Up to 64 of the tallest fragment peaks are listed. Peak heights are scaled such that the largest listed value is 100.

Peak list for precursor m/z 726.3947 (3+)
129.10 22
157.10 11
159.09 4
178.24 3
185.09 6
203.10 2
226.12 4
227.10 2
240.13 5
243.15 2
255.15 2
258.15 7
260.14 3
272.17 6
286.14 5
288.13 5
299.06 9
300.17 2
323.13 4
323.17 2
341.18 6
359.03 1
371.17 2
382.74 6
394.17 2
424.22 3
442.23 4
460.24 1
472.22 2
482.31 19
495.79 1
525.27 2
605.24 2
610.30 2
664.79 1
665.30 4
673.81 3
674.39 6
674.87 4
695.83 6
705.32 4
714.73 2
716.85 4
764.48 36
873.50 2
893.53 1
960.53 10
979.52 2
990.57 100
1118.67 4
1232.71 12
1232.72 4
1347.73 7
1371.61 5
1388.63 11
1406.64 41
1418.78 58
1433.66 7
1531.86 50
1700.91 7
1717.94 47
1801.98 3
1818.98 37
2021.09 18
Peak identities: 272.17 is y2; 482.31 is y4; 764.48 is y7; 382.74 is y7^2; 893.53 is y8; 990.57 is y9; 495.79 is y9^2; 1118.67 is y10; 1232.71 is y11; 1347.73 is y12; 1418.78 is y13; 1531.86 is y14; 1717.94 is y15; 1818.98 is y16; 960.53 is y17^2; 2021.09 is y18; 157.10 is b2; 258.15 is b3; 460.24 is b5; 255.15 is y2-NH3; 1700.91 is y15-NH3; 1801.98 is y16-NH3; 240.13 is b3-H2O; 341.18 is b4-H2O; 442.23 is b5-H2O; 129.10 is a2; 185.09 is TT-H2O internal; 203.10 is TT internal; 227.10 is PE internal; 243.15 is NK internal; 260.14 is TW-CO internal; 288.13 is TW internal; 300.17 is WL internal; 159.09 is W immonium
Likeliest peptide: GVTTTWLADNKPEPGKPLPR (prob. 99%)
PTMs: none | Chemical formula: C98H157N27O29 | Calculated mass: 2176.1641 Da | Mass error: -0.8 ppm | Share of listed intensity explained: 77% | Backbone bonds with an ion: 14 of 19 | Order taken from the database: G1-V2, P14-K16, P17-L18, P19-R20

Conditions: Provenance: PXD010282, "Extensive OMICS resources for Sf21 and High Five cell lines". Organisms in this study: Spodoptera frugiperda and Trichoplusia ni. Sample conditions: strain: High Five; material: cells; extract: tryptic peptides, high pH reversed-phase prefractionated; method: MaxQuant Andromeda peak list, HCD FTMS. Protease: trypsin. Charge deconvolution was applied to those fragments whose charge was readable.